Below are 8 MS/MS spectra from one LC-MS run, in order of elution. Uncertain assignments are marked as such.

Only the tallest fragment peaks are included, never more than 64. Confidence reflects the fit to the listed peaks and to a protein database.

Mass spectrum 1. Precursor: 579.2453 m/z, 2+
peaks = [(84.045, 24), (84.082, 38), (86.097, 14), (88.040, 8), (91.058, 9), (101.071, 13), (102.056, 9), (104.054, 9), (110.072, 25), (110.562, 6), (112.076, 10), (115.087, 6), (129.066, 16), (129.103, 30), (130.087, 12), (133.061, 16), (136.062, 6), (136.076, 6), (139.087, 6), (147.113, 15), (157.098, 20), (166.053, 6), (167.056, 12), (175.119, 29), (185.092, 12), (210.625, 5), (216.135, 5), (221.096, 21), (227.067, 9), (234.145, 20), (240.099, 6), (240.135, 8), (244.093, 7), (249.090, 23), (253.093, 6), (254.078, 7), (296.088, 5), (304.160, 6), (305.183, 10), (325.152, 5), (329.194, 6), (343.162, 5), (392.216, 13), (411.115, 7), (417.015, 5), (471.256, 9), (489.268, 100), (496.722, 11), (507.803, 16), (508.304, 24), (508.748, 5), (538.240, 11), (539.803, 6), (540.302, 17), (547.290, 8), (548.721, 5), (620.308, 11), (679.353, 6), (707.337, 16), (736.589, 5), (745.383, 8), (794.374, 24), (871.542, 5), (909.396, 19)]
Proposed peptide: M[+15.9949]TDSSMPSASK - 0.99
Mods: oxidation on M1 | Share of listed intensity explained: 49% | Bonds covered: 9 of 10
Fragment annotation: 147.11 y_1, 234.15 y_2, 305.18 y_3, 392.22 y_4, 489.27 y_5, 620.31 y_6, 707.34 y_7, 794.37 y_8, 909.40 y_9, 249.09 b_2, 129.10 y_1-H2O, 130.09 y_1-NH3, 216.14 y_2-H2O, 471.26 y_5-H2O, 496.72 y_10-H2O(2+), 185.09 b_2-CH4SO, 221.10 a_2, 343.16 internal PSAS, 84.08 K-NH3 immonium, 88.04 D immonium, 104.05 M immonium

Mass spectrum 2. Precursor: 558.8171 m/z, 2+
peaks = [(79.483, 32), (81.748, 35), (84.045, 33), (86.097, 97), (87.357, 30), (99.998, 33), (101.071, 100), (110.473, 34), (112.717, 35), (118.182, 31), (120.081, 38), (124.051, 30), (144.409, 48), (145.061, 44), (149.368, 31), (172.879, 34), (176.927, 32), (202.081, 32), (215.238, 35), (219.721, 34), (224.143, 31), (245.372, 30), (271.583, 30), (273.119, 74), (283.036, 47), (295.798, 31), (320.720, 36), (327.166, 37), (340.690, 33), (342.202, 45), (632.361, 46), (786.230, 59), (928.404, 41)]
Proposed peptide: SGQVLEVIGSK - 0.90
Mods: none | Share of listed intensity explained: 29% | Bonds covered: 3 of 10
Fragment annotation: 632.36 y_6, 145.06 b_2, 273.12 b_3, 84.05 E-H2O immonium, 86.10 L/I immonium, 101.07 Q immonium

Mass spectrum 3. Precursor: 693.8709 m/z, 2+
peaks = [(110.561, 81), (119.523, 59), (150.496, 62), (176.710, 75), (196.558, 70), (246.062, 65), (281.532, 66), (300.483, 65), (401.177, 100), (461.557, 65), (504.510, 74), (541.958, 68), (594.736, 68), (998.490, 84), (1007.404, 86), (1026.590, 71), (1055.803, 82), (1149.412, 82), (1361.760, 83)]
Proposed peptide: REDAGAVLADTLR - 0.60
Fragment annotation: 401.18 b_3, 998.49 b_10

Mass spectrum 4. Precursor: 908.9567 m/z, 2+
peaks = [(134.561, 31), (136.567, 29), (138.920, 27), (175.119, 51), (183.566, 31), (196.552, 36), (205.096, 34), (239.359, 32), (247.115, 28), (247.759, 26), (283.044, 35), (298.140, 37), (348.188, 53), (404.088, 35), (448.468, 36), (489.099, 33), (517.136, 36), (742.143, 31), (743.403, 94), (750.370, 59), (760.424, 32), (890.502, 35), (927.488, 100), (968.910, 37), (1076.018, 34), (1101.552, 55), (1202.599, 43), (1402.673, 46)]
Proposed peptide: FGLPAETSSPSPGVAANSK - 0.90
Mods: none | Share of listed intensity explained: 45% | Bonds covered: 8 of 18
Fragment annotation: 348.19 y_3, 743.40 y_8, 927.49 y_10, 1101.55 y_12, 1202.60 y_13, 1402.67 y_15, 750.37 y_16(2+), 205.10 b_2, 298.14 internal PAE

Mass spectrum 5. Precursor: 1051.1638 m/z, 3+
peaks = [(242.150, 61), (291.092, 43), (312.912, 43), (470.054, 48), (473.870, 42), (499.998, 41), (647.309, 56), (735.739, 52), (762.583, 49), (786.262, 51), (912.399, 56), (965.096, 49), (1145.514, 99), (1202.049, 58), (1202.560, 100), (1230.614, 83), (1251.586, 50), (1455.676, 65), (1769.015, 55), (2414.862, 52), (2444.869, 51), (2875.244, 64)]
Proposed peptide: LQSYGTVLTEHVSSTELSDRGEDASAAGDR - 0.60
Fragment annotation: 647.31 y_7, 912.40 y_18(2+), 1145.51 y_22(2+), 1202.05 y_23(2+), 1251.59 y_24(2+), 1455.68 y_28(2+), 242.15 b_2, 1202.56 y_23(2+) M+1

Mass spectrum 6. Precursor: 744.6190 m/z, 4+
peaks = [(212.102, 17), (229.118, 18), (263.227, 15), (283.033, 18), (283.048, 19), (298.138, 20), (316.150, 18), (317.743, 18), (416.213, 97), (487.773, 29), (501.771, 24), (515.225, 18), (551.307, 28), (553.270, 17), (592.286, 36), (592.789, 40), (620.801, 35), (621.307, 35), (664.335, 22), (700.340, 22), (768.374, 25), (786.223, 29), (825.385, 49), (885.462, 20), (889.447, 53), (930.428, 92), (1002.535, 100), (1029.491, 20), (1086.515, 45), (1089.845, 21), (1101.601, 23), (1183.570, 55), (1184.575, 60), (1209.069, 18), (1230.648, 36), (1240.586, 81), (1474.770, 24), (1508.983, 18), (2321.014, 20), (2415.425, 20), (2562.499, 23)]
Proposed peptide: DGFPAVLGHEGAGIVESVGPGVTEFHPGDK - 0.90
Mods: none | Share of listed intensity explained: 51% | Bonds covered: 8 of 29
Fragment annotation: 416.21 y_4, 553.27 y_5, 700.34 y_6, 930.43 y_8, 1029.49 y_9, 1086.52 y_10, 1183.57 y_11, 592.29 y_11(2+), 1240.59 y_12, 620.80 y_12(2+), 212.10 internal GPG, 298.14 internal VES-H2O, 316.15 internal VES, 515.23 internal TEFH, 592.79 y_11(2+) M+1, 621.31 y_12(2+) M+1, 1184.58 y_11 M+1

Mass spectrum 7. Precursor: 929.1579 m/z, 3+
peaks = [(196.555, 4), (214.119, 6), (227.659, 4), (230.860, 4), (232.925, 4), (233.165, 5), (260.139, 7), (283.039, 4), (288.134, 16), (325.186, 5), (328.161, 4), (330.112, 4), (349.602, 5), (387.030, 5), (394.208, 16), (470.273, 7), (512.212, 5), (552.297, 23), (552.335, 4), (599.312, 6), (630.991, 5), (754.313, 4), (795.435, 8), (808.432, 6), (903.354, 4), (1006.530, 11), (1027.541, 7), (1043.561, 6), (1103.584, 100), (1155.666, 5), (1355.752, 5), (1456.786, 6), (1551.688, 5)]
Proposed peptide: AAAAGGVTTIVDMPLNSIPPTTTLGNFR - 0.90
Mods: none | Share of listed intensity explained: 57% | Bonds covered: 7 of 27
Fragment annotation: 808.43 y_7, 1006.53 y_9, 1103.58 y_10, 552.30 y_10(2+), 1043.56 y_19(2+), 214.12 b_3, 599.31 b_8, 1027.54 b_12, 795.44 b_10-H2O, 325.19 internal PLN

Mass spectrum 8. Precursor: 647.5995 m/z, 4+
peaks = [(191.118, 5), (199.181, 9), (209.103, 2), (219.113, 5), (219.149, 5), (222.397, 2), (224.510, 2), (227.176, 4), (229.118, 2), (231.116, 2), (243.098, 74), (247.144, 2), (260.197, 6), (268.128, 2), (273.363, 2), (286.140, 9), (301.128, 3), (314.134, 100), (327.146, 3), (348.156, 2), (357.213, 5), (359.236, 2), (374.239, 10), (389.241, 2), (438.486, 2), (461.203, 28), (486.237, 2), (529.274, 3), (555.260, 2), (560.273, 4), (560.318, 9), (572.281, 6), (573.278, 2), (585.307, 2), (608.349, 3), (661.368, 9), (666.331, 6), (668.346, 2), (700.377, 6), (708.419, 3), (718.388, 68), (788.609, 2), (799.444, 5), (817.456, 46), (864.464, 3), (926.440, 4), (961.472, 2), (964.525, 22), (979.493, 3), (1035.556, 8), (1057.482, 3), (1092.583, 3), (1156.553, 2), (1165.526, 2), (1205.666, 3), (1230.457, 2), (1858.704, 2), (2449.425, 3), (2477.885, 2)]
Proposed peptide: LLIDTAHSMGIMVLLDVVHSHASK - 0.90
Mods: none | Share of listed intensity explained: 19% | Bonds covered: 8 of 23
Fragment annotation: 529.27 y_5, 666.33 y_6, 864.46 y_8, 979.49 y_9, 1092.58 y_10, 1205.67 y_11, 718.39 y_13(2+), 227.18 b_2, 961.47 y_9-H2O, 199.18 a_2

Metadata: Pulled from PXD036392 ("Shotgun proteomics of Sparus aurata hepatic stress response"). The sample was prepared from Sparus aurata. Conditions of this sample: material: liver; trial: hypoxia; time: 48 h. enzyme=trypsin. Acquisition was done on Q Exactive.